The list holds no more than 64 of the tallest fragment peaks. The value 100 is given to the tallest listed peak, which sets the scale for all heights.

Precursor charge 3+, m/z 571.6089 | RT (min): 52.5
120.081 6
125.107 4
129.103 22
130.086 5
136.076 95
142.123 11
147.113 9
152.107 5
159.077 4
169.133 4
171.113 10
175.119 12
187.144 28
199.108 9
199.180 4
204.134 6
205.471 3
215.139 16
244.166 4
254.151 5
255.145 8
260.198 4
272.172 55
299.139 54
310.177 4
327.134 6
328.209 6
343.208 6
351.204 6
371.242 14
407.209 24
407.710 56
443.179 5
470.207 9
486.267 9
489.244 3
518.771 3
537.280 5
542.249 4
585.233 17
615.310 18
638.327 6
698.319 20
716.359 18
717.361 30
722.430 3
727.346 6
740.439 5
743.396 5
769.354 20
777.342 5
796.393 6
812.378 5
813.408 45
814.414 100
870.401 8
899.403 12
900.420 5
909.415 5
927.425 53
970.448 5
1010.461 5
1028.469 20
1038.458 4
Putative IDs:
- TKQEQQASC[+71.0371]TWFGK | very likely
Molecular formula: C74H113N21O24S
Mass error: +3.5 ppm
Source protein: Peripheral plasma membrane protein CASK (CASK, O14936)
Species: Homo sapiens
Precursor neutral mass: 1711.805 Da
Ions assigned: imm. F (120.081); y_1-H2O (129.103); y_1-NH3 (130.086); y_1 (147.113); y_2 (204.134); y_3 (351.204); b_7++ (407.710); y_4 (537.280); b_5 (615.310); y_5 (638.327); b_7-H2O (796.393); y_6 (812.378); b_7 (814.414); y_7 (899.403); y_8 (970.448)

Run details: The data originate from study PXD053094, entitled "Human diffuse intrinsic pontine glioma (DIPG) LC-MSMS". Species sampled: Homo sapiens. Recorded for this sample: material: anti-Flag immunoprecipitate from whole-cell lysate; extract: Flag affinity pull-down, SDS-PAGE gel bands. The digest was prepared with trypsin. Instrument: Q Exactive HF, HCD.